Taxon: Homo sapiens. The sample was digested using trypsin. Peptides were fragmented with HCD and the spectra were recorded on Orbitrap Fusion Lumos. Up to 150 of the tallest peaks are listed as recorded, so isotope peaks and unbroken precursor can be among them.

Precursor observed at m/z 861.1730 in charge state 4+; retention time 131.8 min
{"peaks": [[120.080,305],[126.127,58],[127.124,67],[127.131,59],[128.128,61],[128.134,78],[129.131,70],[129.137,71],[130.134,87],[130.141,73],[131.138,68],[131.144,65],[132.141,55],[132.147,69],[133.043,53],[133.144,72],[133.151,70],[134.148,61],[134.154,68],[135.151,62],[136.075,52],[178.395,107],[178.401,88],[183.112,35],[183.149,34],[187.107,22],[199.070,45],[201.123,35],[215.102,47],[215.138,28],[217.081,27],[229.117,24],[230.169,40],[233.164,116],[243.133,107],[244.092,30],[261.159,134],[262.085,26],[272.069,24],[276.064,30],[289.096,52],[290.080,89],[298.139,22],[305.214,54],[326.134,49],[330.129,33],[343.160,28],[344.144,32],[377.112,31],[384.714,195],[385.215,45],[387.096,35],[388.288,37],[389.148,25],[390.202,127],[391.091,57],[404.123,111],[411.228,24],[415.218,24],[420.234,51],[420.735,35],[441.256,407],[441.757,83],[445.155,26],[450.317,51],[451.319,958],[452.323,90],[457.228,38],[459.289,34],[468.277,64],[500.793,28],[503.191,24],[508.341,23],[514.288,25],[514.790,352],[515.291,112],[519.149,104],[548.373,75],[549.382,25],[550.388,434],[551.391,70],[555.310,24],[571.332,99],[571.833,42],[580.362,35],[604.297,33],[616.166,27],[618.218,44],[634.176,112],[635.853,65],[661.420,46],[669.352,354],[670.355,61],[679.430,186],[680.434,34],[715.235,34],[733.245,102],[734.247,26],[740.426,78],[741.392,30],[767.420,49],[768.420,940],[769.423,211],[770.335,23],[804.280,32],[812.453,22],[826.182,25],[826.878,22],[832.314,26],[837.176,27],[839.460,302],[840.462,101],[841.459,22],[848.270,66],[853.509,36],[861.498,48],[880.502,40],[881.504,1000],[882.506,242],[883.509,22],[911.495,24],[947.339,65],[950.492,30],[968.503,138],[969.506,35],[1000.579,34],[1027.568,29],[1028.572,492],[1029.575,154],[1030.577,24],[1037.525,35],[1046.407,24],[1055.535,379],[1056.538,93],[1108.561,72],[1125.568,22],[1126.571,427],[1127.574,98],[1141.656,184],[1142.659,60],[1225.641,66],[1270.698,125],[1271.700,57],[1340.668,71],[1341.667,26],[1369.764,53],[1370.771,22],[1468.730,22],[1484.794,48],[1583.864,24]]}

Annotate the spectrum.
y1 +K(+304.21): 451.319
y2 +V: 550.388
y3 +E: 679.430
y4 +C(+57.02): 839.460
y4 2+: 420.234
y5 +E: 968.503
y6 +S: 1055.535
y7 +A: 1126.571
y8 +V: 1225.641
y9 +D: 1340.668
y10 +Q: 1468.730
b1 +(+304.21)-Y: 468.277
b2 +S: 555.310
b3 +N: 669.352
b4 +V: 768.420
b5 +I: 881.504
b6 +F: 1028.572
b7 +L: 1141.656
b8 +E: 1270.698
b9 +V: 1369.764
b10 +D: 1484.794
b11 +V: 1583.864
y3-H2O: 661.420
y4-H2O 2+: 411.228
y5-H2O: 950.492
y6-H2O: 1037.525
y7-H2O: 1108.561
a4: 740.426
a5: 853.509
a6: 1000.579
int(VD-CO): 187.107
int(SE-H2O): 199.070
int(EV-CO): 201.123
int(VD): 215.102
int(LE-CO): 215.138
int(SE): 217.081
int(EV): 229.117
int(IF-CO): 233.164
int(LE): 243.133
int(QD): 244.092
int(IF): 261.159
int(EC(+57.02)-CO): 262.085
int(EC(+57.02)-H2O): 272.069
int(DC(+57.02)): 276.064
int(C(+57.02)Q): 289.096
int(EC(+57.02)): 290.080
int(EVD-H2O): 326.134
int(DVD): 330.129
int(QDV): 343.160
int(EVD): 344.144
int(SEC(+57.02)): 377.112
int(C(+57.02)EV): 389.148
int(FLE): 390.202
int(DDC(+57.02)): 391.091
int(DC(+57.02)Q): 404.123
int(DVDD): 445.155
int(LEVD): 457.228
int(C(+57.02)QDV): 503.191
int(DDC(+57.02)Q): 519.149
F immonium: 120.080
C(cam) immonium: 133.043
Y immonium: 136.075
intact tag: 305.214
tag reporter: 126.127
tag reporter: 127.124
tag reporter: 127.131
tag reporter: 128.128
tag reporter: 128.134
tag reporter: 129.131
tag reporter: 129.137
tag reporter: 130.134
tag reporter: 130.141
tag reporter: 131.138
tag reporter: 131.144
tag reporter: 132.141
tag reporter: 132.147
tag reporter: 133.144
tag reporter: 133.151
tag reporter: 134.148
tag reporter: 134.154
tag reporter: 135.151
y4 2+ iso1: 420.735
y1 iso1: 452.323
y2 iso1: 551.391
b3 iso1: 670.355
y3 iso1: 680.434
b4 iso1: 769.423
y4 iso1: 840.462
y4 iso2: 841.459
b5 iso1: 882.506
b5 iso2: 883.509
y5 iso1: 969.506
b6 iso1: 1029.575
b6 iso2: 1030.577
y6 iso1: 1056.538
y7 iso1: 1127.574
b7 iso1: 1142.659
b8 iso1: 1271.700
y9 iso1: 1341.667
b9 iso1: 1370.771

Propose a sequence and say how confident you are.
- (+304.21)-YSNVIFLEVDVDDC(+57.02)QDVASEC(+57.02)EVK(+304.21) - 99%